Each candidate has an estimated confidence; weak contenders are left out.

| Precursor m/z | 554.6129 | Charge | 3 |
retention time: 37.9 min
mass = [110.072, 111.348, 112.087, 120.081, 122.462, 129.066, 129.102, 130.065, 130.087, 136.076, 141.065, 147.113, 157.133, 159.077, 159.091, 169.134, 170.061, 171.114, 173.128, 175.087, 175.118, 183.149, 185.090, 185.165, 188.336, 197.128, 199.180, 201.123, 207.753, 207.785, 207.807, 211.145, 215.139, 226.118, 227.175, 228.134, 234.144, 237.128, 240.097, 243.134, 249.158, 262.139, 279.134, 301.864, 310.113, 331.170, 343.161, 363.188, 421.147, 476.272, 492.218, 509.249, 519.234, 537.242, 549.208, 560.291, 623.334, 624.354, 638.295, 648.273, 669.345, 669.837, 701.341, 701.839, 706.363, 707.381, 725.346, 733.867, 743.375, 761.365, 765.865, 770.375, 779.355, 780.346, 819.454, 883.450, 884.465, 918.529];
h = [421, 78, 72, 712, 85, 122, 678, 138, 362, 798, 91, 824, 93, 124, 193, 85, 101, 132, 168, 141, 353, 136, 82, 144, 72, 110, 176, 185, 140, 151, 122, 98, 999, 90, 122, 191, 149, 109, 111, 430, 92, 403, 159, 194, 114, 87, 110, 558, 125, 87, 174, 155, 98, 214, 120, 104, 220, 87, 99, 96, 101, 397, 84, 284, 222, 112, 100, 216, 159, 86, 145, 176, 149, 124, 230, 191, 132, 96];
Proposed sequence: IEQGDHVIM[Oxidation]FITDK
Est. probability: 65%
Other possibilities: IEQGDHVIM[Oxidation]FLTDK, 35%
Observed mass: 1660.817 Da
Interpreted peaks (best match): 110.072 imm. H; 120.081 imm. F; 129.102 y1-18; 130.087 y1-17; 147.113 y1; 215.139 a2; 243.134 b2; 262.139 y2; 310.113 internal-GDH; 363.188 y3; 476.272 y4; 560.291 y9(2+); 623.334 y5; 701.341 y12-18(2+); 701.839 y12-17(2+); 761.365 b7-18; 765.865 y13-18(2+); 770.375 y6; 779.355 b7; 819.454 y7-64; 883.450 y7; 918.529 y8-64

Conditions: Cleaved with trypsin. Instrument: Q Exactive; fragmentation: HCD.